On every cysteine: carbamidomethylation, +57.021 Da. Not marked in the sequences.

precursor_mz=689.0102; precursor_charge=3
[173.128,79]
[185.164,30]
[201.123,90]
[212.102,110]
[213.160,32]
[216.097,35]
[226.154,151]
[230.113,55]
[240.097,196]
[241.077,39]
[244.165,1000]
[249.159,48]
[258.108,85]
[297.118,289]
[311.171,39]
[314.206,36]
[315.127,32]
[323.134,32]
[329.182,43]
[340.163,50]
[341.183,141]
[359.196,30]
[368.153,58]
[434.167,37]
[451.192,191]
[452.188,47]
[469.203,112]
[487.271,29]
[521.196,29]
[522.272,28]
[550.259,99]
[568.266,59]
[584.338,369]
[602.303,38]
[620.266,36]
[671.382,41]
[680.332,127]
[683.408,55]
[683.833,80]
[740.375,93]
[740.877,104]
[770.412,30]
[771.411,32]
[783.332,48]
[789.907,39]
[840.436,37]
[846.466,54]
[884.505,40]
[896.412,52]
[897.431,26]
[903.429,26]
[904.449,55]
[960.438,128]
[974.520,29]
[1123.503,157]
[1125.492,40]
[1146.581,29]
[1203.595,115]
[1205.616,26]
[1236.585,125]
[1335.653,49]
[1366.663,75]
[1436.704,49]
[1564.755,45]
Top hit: EQGATVLYGGDQYVPKDPK (confident, 99%)
Precursor error: -3.7 ppm
Backbone bonds with an ion: 14 of 18
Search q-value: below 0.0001
Stretches of unproven order: E1-Q2, G10-D11, P15-K16, P18-K19
Peak labels: {"244.165": "y2", "359.196": "y3", "584.338": "y5", "683.408": "y6", "846.466": "y7", "974.520": "y8", "1146.581": "y10", "1203.595": "y11", "602.303": "y11++", "1366.663": "y12", "683.833": "y12++", "740.375": "y13++", "789.907": "y14++", "840.436": "y15++", "904.449": "y17++", "258.108": "b2", "315.127": "b3", "226.154": "y2-H2O", "341.183": "y3-H2O", "240.097": "b2-H2O", "297.118": "b3-H2O", "368.153": "b4-H2O", "469.203": "b5-H2O", "568.266": "b6-H2O", "230.113": "a2", "173.128": "int(TV-CO)", "185.164": "int(VL-CO)", "201.123": "int(TV)", "213.160": "int(VL)", "314.206": "int(TVL)", "329.182": "int(GATV)", "740.877": "y13++ iso1"}

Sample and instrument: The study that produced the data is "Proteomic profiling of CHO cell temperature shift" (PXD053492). The material is from Cricetulus griseus. Conditions of this sample: strain: CHO-K1 (monoclonal antibody producing); material: cells; medium: SFM-II; treatment: temperature shift to 31 °C. Digested with trypsin. Peptides were fragmented with HCD and the spectra were recorded on Orbitrap Eclipse.